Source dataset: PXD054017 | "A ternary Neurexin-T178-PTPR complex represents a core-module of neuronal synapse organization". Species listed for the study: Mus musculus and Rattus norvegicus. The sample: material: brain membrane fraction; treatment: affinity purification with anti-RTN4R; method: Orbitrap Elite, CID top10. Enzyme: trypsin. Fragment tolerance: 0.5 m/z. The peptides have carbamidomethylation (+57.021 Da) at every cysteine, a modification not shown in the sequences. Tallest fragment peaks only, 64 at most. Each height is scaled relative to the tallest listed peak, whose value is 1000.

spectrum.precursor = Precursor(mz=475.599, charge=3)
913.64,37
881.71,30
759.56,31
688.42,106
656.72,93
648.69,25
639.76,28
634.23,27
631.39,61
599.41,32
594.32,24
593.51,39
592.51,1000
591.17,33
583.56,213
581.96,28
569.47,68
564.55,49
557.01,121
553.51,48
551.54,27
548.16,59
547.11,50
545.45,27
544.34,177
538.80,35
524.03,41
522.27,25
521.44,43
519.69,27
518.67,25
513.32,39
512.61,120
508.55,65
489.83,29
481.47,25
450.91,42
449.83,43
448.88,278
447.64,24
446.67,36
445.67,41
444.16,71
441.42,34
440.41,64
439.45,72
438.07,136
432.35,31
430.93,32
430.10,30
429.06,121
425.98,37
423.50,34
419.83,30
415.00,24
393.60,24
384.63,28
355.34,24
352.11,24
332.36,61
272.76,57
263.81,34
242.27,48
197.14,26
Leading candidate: LKAAQGPAGSPDKGK
Estimated confidence: firm, 99%
Other possibilities: none close
Matched intensity: 54%
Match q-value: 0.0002
Measured neutral mass: 1423.775 Da
Interpreted peaks: 332.36 is y3, 544.34 is y5, 631.39 is y6, 688.42 is y7, 759.56 is y8, 429.06 is y9²⁺, 913.64 is y10, 521.44 is y11²⁺, 557.01 is y12²⁺, 592.51 is y13²⁺, 656.72 is y14²⁺, 438.07 is y14³⁺, 242.27 is b2, 569.47 is b6, 489.83 is b11²⁺, 583.56 is y13-H2O²⁺, 545.45 is y5 13C